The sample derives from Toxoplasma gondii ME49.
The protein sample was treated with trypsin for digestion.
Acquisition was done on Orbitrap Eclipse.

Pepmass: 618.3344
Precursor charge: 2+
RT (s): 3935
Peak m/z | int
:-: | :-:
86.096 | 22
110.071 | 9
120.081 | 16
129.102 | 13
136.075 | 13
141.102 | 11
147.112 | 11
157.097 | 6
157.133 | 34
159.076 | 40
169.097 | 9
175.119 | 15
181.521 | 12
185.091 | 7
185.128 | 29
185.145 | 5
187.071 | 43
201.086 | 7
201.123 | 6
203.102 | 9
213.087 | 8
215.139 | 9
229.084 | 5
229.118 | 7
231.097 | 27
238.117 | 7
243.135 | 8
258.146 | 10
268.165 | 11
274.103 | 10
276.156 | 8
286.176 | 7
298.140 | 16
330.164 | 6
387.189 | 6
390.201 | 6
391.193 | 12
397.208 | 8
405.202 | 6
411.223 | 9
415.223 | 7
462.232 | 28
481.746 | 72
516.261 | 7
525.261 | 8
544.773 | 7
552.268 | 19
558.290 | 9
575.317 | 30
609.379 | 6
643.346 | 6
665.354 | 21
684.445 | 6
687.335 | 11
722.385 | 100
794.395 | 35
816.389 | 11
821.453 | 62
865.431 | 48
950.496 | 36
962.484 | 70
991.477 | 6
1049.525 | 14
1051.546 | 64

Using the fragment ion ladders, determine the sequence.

With m/z 618.3344 and charge 2+, the precursor has a neutral mass of 1234.654 Da.

Reading the y ions from the C-terminus, with water plus a proton (19.018) as the start:
y1 175.119: +156.101 = R
y3 391.193: +216.074 = possibly D + T, or E + S
y4 462.232: +71.039 = A
y5 575.317: +113.085 = L/I
y6 722.385: +147.068 = F
y7 821.453: +99.068 = V
y8 950.496: +129.043 = E
y9 1051.546: +101.050 = T
The whole peptide (MH+) lies 184.12 above the last y ion, matching possibly A + L/I

From the N-terminus, the b series, with one proton (1.007) as its origin:
b2 185.128: +184.121 = possibly A + L/I
b3 286.176: +101.048 = T
b4 415.223: +129.047 = E

Result: (184.121 Da)TEVFLA(216.074 Da)R, incomplete where a mass is shown. I and L are not distinguished.

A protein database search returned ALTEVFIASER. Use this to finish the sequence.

- AL: calculated 184.121, observed 184.121
- SE: calculated 216.075, observed 216.074
Whole peptide: calculated 1234.656 Da, measured 1234.654.

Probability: 99%
Peak labels: {"L/I immonium": 86.096, "F immonium": 120.081, "a2": 157.133, "internal AS": 159.076, "y1": 175.119, "b2": 185.128, "internal EV-CO": 201.123, "internal TE-CO": 203.102, "internal TE-H2O": 213.087, "internal LT": 215.139, "internal EV": 229.118, "internal TE": 231.097, "b3-H2O": 268.165, "b3": 286.176, "internal TEV": 330.164, "y3": 391.193, "b4-H2O": 397.208, "b4": 415.223, "y4": 462.232, "y5-NH3": 558.290, "y5": 575.317, "b6-H2O": 643.346, "y6": 722.385, "y7": 821.453, "y8": 950.496, "y9": 1051.546}
Probably mixed in: DASPAELFEEK (2+), giving y1 147.112, b2 187.071, b3 274.103, y2 276.156, y3 405.202, y4 552.268, y5 665.354, y6 794.395, y7 865.431, y8 962.484